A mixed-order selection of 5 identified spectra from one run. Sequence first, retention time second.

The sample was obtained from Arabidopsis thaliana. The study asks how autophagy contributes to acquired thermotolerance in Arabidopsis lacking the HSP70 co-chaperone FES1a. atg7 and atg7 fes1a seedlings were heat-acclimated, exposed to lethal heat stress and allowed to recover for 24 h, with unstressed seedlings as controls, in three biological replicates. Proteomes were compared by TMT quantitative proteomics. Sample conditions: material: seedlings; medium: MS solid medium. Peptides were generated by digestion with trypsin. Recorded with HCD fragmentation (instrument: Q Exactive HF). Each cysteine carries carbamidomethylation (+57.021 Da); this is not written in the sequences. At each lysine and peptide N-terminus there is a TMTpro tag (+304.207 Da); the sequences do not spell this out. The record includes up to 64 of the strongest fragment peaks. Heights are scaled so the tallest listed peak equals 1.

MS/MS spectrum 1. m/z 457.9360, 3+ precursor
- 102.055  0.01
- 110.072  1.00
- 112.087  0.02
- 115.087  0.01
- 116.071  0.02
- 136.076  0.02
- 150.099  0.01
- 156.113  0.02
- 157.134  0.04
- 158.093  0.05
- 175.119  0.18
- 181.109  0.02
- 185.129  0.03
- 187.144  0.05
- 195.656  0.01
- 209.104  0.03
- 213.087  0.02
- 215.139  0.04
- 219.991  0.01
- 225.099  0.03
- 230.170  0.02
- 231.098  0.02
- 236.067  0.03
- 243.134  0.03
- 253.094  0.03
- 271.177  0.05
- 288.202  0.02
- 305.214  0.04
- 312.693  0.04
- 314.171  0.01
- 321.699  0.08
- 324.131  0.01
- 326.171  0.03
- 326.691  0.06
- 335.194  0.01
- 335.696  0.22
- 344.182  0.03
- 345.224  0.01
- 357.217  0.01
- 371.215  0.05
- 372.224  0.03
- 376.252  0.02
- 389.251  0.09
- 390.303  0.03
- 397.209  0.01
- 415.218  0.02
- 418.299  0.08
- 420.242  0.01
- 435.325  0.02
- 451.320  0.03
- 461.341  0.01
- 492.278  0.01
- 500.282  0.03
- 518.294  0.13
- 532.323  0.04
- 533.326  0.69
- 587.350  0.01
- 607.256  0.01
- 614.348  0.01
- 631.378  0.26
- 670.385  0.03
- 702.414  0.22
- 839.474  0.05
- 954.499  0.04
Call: IDHALETIR [confident, 99%]
Fragment matches:
- 102.055  0.01 immonium E
- 110.072  1.00 immonium H
- 112.087  0.02 immonium R-NH3
- 115.087  0.01 ?
- 116.071  0.02 ?
- 136.076  0.02 ?
- 150.099  0.01 ?
- 156.113  0.02 ?
- 157.134  0.04 int AL-CO
- 158.093  0.05 y1-NH3
- 175.119  0.18 y1
- 181.109  0.02 int HA-CO
- 185.129  0.03 int AL
- 187.144  0.05 int TI-CO
- 195.656  0.01 ?
- 209.104  0.03 int HA
- 213.087  0.02 int ET-H2O
- 215.139  0.04 int TI
- 219.991  0.01 ?
- 225.099  0.03 int DH-CO
- 230.170  0.02 ?
- 231.098  0.02 int ET
- 236.067  0.03 ?
- 243.134  0.03 int LE
- 253.094  0.03 int DH
- 271.177  0.05 y2-NH3
- 288.202  0.02 y2
- 305.214  0.04 cleaved tag
- 312.693  0.04 ?
- 314.171  0.01 int ALE
- 321.699  0.08 ?
- 324.131  0.01 int DHA
- 326.171  0.03 int LET-H2O
- 326.691  0.06 b3-H2O++
- 335.194  0.01 ?
- 335.696  0.22 b3++
- 344.182  0.03 int LET
- 345.224  0.01 ?
- 357.217  0.01 ?
- 371.215  0.05 b4++
- 372.224  0.03 y3-NH3
- 376.252  0.02 ?
- 389.251  0.09 y3
- 390.303  0.03 a1
- 397.209  0.01 ?
- 415.218  0.02 int ALET
- 418.299  0.08 b1
- 420.242  0.01 y7++
- 435.325  0.02 ?
- 451.320  0.03 ?
- 461.341  0.01 ?
- 492.278  0.01 b6++
- 500.282  0.03 y4-H2O
- 518.294  0.13 y4
- 532.323  0.04 ?
- 533.326  0.69 b2
- 587.350  0.01 ?
- 607.256  0.01 ?
- 614.348  0.01 y5-NH3
- 631.378  0.26 y5
- 670.385  0.03 b3
- 702.414  0.22 y6
- 839.474  0.05 y7
- 954.499  0.04 y8
tR = 52.1 min

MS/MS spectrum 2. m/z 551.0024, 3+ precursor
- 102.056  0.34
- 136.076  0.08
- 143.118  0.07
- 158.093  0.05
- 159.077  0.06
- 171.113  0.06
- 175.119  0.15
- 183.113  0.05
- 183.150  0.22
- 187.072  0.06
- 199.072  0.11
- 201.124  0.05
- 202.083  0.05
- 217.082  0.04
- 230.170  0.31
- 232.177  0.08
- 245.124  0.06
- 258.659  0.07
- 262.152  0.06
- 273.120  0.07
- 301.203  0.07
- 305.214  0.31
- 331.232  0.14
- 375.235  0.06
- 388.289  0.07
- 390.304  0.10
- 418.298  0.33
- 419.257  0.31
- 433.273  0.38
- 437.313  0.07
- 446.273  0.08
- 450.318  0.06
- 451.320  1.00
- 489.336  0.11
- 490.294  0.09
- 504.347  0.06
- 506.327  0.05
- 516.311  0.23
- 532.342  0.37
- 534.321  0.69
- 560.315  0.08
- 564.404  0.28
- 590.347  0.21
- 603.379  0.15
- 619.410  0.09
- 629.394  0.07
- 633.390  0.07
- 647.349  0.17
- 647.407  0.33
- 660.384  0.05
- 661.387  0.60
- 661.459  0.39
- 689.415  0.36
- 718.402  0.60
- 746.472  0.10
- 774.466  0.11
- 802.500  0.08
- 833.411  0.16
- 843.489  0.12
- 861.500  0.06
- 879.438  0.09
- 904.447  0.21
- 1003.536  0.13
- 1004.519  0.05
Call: NLELSEPIK [confident, 99%]
Fragment matches:
- 102.056  0.34 immonium E
- 136.076  0.08 ?
- 143.118  0.07 ?
- 158.093  0.05 ?
- 159.077  0.06 ?
- 171.113  0.06 ?
- 175.119  0.15 ?
- 183.113  0.05 ?
- 183.150  0.22 ?
- 187.072  0.06 ?
- 199.072  0.11 ?
- 201.124  0.05 ?
- 202.083  0.05 ?
- 217.082  0.04 ?
- 230.170  0.31 ?
- 232.177  0.08 ?
- 245.124  0.06 ?
- 258.659  0.07 ?
- 262.152  0.06 ?
- 273.120  0.07 ?
- 301.203  0.07 ?
- 305.214  0.31 cleaved tag
- 331.232  0.14 y3++
- 375.235  0.06 ?
- 388.289  0.07 ?
- 390.304  0.10 ?
- 418.298  0.33 ?
- 419.257  0.31 b1
- 433.273  0.38 ?
- 437.313  0.07 ?
- 446.273  0.08 ?
- 450.318  0.06 ?
- 451.320  1.00 y1
- 489.336  0.11 ?
- 490.294  0.09 ?
- 504.347  0.06 a2
- 506.327  0.05 ?
- 516.311  0.23 ?
- 532.342  0.37 b2
- 534.321  0.69 ?
- 560.315  0.08 ?
- 564.404  0.28 y2
- 590.347  0.21 ?
- 603.379  0.15 ?
- 619.410  0.09 ?
- 629.394  0.07 ?
- 633.390  0.07 a3
- 647.349  0.17 ?
- 647.407  0.33 ?
- 660.384  0.05 ?
- 661.387  0.60 b3
- 661.459  0.39 y3
- 689.415  0.36 ?
- 718.402  0.60 ?
- 746.472  0.10 a4
- 774.466  0.11 b4
- 802.500  0.08 ?
- 833.411  0.16 ?
- 843.489  0.12 b5-H2O
- 861.500  0.06 b5
- 879.438  0.09 ?
- 904.447  0.21 ?
- 1003.536  0.13 ?
- 1004.519  0.05 ?
tR = 60.8 min

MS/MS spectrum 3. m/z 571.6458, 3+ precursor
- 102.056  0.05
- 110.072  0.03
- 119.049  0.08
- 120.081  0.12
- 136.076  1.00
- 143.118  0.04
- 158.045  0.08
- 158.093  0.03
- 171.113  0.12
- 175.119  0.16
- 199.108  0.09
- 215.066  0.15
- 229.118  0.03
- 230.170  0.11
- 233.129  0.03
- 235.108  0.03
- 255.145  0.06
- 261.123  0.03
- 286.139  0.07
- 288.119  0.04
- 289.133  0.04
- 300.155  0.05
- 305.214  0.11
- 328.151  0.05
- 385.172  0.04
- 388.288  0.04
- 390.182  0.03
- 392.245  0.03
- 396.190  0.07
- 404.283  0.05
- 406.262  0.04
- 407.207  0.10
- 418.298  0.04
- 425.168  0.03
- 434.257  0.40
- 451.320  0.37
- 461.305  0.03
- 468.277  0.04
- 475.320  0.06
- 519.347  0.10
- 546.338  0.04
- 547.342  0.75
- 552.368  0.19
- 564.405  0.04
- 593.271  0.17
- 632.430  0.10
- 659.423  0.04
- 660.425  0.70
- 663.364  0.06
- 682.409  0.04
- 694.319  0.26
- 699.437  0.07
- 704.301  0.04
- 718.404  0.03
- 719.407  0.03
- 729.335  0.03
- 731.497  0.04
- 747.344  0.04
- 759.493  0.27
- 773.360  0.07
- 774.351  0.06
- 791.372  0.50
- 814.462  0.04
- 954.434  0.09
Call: ELIVYPTGETMR [confident, 99%]
Fragment matches:
- 102.056  0.05 immonium E
- 110.072  0.03 ?
- 119.049  0.08 ?
- 120.081  0.12 ?
- 136.076  1.00 immonium Y
- 143.118  0.04 ?
- 158.045  0.08 ?
- 158.093  0.03 y1-NH3
- 171.113  0.12 int PT-CO
- 175.119  0.16 y1
- 199.108  0.09 int PT
- 215.066  0.15 ?
- 229.118  0.03 ?
- 230.170  0.11 ?
- 233.129  0.03 int YP-CO
- 235.108  0.03 ?
- 255.145  0.06 ?
- 261.123  0.03 int YP
- 286.139  0.07 ?
- 288.119  0.04 int TGE
- 289.133  0.04 y2-NH3
- 300.155  0.05 ?
- 305.214  0.11 cleaved tag
- 328.151  0.05 ?
- 385.172  0.04 int PTGE
- 388.288  0.04 ?
- 390.182  0.03 y3-NH3
- 392.245  0.03 ?
- 396.190  0.07 y7++
- 404.283  0.05 ?
- 406.262  0.04 a1
- 407.207  0.10 y3
- 418.298  0.04 ?
- 425.168  0.03 ?
- 434.257  0.40 b1
- 451.320  0.37 ?
- 461.305  0.03 ?
- 468.277  0.04 ?
- 475.320  0.06 ?
- 519.347  0.10 a2
- 546.338  0.04 ?
- 547.342  0.75 b2
- 552.368  0.19 ?
- 564.405  0.04 ?
- 593.271  0.17 y5
- 632.430  0.10 a3
- 659.423  0.04 ?
- 660.425  0.70 b3
- 663.364  0.06 ?
- 682.409  0.04 ?
- 694.319  0.26 y6
- 699.437  0.07 ?
- 704.301  0.04 ?
- 718.404  0.03 ?
- 719.407  0.03 ?
- 729.335  0.03 ?
- 731.497  0.04 a4
- 747.344  0.04 ?
- 759.493  0.27 b4
- 773.360  0.07 y7-H2O
- 774.351  0.06 y7-NH3
- 791.372  0.50 y7
- 814.462  0.04 ?
- 954.434  0.09 y8
tR = 63.9 min

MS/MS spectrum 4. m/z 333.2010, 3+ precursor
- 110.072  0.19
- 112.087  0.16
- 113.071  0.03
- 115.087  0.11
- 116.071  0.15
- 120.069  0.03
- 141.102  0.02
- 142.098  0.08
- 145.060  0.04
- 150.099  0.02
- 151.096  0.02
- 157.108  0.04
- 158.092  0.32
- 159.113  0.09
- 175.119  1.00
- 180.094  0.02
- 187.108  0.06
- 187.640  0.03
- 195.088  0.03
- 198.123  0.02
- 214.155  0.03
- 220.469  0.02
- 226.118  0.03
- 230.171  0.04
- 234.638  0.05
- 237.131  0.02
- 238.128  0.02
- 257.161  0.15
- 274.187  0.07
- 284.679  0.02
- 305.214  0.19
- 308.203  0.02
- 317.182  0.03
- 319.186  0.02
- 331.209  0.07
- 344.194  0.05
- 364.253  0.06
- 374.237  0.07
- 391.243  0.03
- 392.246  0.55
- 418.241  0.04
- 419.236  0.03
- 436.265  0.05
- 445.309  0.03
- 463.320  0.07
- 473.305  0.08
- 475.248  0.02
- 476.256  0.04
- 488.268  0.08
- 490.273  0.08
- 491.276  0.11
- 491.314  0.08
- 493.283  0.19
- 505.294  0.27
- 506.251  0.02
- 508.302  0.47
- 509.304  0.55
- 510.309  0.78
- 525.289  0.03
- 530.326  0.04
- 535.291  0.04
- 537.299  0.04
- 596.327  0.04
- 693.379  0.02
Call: PAGHGVR [confident, 99%]
Fragment matches:
- 110.072  0.19 immonium H
- 112.087  0.16 immonium R-NH3
- 113.071  0.03 ?
- 115.087  0.11 ?
- 116.071  0.15 ?
- 120.069  0.03 ?
- 141.102  0.02 ?
- 142.098  0.08 ?
- 145.060  0.04 ?
- 150.099  0.02 ?
- 151.096  0.02 ?
- 157.108  0.04 y1-H2O
- 158.092  0.32 y1-NH3
- 159.113  0.09 ?
- 175.119  1.00 y1
- 180.094  0.02 ?
- 187.108  0.06 ?
- 187.640  0.03 ?
- 195.088  0.03 ?
- 198.123  0.02 ?
- 214.155  0.03 ?
- 220.469  0.02 ?
- 226.118  0.03 ?
- 230.171  0.04 ?
- 234.638  0.05 y4++
- 237.131  0.02 ?
- 238.128  0.02 ?
- 257.161  0.15 y2-NH3
- 274.187  0.07 y2
- 284.679  0.02 ?
- 305.214  0.19 cleaved tag
- 308.203  0.02 ?
- 317.182  0.03 ?
- 319.186  0.02 ?
- 331.209  0.07 y3
- 344.194  0.05 ?
- 364.253  0.06 ?
- 374.237  0.07 ?
- 391.243  0.03 ?
- 392.246  0.55 ?
- 418.241  0.04 ?
- 419.236  0.03 ?
- 436.265  0.05 ?
- 445.309  0.03 a2
- 463.320  0.07 ?
- 473.305  0.08 b2
- 475.248  0.02 ?
- 476.256  0.04 ?
- 488.268  0.08 ?
- 490.273  0.08 ?
- 491.276  0.11 ?
- 491.314  0.08 ?
- 493.283  0.19 ?
- 505.294  0.27 ?
- 506.251  0.02 ?
- 508.302  0.47 ?
- 509.304  0.55 ?
- 510.309  0.78 ?
- 525.289  0.03 y5
- 530.326  0.04 b3
- 535.291  0.04 ?
- 537.299  0.04 ?
- 596.327  0.04 y6
- 693.379  0.02 ?
tR = 11.4 min

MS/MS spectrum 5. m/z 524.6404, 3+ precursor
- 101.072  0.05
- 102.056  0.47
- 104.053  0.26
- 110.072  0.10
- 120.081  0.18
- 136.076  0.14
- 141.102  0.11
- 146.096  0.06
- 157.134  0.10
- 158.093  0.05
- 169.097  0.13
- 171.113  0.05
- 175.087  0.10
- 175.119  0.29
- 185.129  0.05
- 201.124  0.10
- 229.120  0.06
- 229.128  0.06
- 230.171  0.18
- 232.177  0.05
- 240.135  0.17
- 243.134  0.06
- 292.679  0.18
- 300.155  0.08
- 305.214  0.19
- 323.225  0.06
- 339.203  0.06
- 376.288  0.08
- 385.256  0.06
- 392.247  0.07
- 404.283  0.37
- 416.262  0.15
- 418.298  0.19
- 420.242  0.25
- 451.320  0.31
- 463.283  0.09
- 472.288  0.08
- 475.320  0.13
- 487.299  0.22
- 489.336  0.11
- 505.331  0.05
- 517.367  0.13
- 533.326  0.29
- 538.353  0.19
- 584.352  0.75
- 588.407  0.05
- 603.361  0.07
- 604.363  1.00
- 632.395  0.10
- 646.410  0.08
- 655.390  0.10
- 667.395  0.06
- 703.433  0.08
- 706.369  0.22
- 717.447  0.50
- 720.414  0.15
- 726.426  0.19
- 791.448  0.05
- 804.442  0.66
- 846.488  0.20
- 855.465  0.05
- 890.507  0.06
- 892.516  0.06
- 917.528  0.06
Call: LADLEAAPAAVAR [confident, 99%]
Fragment matches:
- 101.072  0.05 ?
- 102.056  0.47 immonium E
- 104.053  0.26 ?
- 110.072  0.10 ?
- 120.081  0.18 ?
- 136.076  0.14 ?
- 141.102  0.11 ?
- 146.096  0.06 ?
- 157.134  0.10 ?
- 158.093  0.05 y1-NH3
- 169.097  0.13 ?
- 171.113  0.05 ?
- 175.087  0.10 ?
- 175.119  0.29 y1
- 185.129  0.05 ?
- 201.124  0.10 ?
- 229.120  0.06 ?
- 229.128  0.06 y2-NH3
- 230.171  0.18 ?
- 232.177  0.05 ?
- 240.135  0.17 int AAP
- 243.134  0.06 ?
- 292.679  0.18 y6++
- 300.155  0.08 int ADL
- 305.214  0.19 cleaved tag
- 323.225  0.06 ?
- 339.203  0.06 int PAAV
- 376.288  0.08 ?
- 385.256  0.06 ?
- 392.247  0.07 ?
- 404.283  0.37 ?
- 416.262  0.15 y4
- 418.298  0.19 b1
- 420.242  0.25 ?
- 451.320  0.31 ?
- 463.283  0.09 ?
- 472.288  0.08 ?
- 475.320  0.13 ?
- 487.299  0.22 y5
- 489.336  0.11 b2
- 505.331  0.05 ?
- 517.367  0.13 ?
- 533.326  0.29 ?
- 538.353  0.19 ?
- 584.352  0.75 y6
- 588.407  0.05 ?
- 603.361  0.07 ?
- 604.363  1.00 b3
- 632.395  0.10 ?
- 646.410  0.08 ?
- 655.390  0.10 y7
- 667.395  0.06 ?
- 703.433  0.08 ?
- 706.369  0.22 ?
- 717.447  0.50 b4
- 720.414  0.15 ?
- 726.426  0.19 y8
- 791.448  0.05 ?
- 804.442  0.66 ?
- 846.488  0.20 b5
- 855.465  0.05 y9
- 890.507  0.06 ?
- 892.516  0.06 ?
- 917.528  0.06 b6
tR = 64.1 min